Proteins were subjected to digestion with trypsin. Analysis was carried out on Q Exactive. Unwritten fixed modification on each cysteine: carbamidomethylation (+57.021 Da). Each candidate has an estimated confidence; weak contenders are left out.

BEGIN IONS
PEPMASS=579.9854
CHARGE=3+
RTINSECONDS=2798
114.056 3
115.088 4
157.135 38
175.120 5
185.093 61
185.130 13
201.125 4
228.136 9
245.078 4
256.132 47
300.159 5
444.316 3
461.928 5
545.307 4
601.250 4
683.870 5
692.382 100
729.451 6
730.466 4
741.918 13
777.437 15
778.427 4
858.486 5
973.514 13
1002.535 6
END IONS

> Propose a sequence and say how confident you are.
(+42.01)-AAAVPQRAWTVEQLR
ID confidence: very strong

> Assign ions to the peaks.
b1 at 114.056 | y1 at 175.120 | b2 at 185.093 | internal-TV at 201.125 | a3 at 228.136 | b3 at 256.132 | y4 at 545.307 | y11-NH3(2+) at 683.870 | y11(2+) at 692.382 | y12(2+) at 741.918 | y13(2+) at 777.437 | y8 at 1002.535

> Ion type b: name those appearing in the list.
b1, b2 and b3.